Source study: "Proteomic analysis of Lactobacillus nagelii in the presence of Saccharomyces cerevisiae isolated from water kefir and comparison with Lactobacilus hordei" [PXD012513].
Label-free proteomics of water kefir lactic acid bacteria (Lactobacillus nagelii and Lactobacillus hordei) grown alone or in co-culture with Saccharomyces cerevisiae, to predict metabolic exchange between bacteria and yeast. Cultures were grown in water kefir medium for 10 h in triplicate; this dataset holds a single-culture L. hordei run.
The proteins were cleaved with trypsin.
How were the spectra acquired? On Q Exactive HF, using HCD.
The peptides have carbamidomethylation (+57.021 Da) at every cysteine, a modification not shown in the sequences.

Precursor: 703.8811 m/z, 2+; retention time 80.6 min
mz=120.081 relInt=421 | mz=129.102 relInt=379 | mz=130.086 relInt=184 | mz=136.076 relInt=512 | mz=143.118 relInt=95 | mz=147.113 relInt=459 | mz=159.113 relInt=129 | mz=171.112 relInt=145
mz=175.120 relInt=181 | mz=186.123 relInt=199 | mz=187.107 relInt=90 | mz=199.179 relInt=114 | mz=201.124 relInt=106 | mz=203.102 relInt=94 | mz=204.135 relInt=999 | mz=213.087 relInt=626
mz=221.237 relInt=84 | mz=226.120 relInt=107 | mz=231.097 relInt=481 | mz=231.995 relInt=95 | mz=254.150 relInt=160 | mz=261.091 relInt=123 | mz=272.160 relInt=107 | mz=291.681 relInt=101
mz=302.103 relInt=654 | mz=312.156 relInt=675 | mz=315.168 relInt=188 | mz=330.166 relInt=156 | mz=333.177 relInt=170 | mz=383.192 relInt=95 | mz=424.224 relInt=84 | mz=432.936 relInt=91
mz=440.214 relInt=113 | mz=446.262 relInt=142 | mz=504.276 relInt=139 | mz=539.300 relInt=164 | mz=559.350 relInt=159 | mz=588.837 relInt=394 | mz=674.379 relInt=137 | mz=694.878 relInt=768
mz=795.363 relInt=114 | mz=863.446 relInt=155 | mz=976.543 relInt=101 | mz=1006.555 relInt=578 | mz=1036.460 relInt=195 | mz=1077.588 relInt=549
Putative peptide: ETVAGFKDILEGK
Confidence: very strong
Mods: none; Calculated monoisotopic mass: 1405.7453 Da; Precursor error: +1.7 ppm; Cleavages seen: 9 of 12; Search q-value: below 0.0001; Protein: ATP synthase subunit beta (atpD, A0A3S6QPJ3); Protein positions: 427-439
Assignments: 147.113 = y1 | 204.135 = y2 | 333.177 = y3 | 446.262 = y4 | 559.350 = y5 | 674.379 = y6 | 1006.555 = y9 | 1077.588 = y10 | 539.300 = y10^2+ | 588.837 = y11^2+ | 231.097 = b2 | 330.166 = b3 | 129.102 = y1-H2O | 130.086 = y1-NH3 | 186.123 = y2-H2O | 187.107 = y2-NH3 | 315.168 = y3-H2O | 213.087 = b2-H2O | 312.156 = b3-H2O | 383.192 = b4-H2O | 440.214 = b5-H2O | 203.102 = a2 | 694.878 = prec-H2O^2+ | 143.118 = internal-VA-CO | 171.112 = internal-VA | 201.124 = internal-TV | 254.150 = internal-TVA-H2O | 272.160 = internal-TVA | 120.081 = immonium F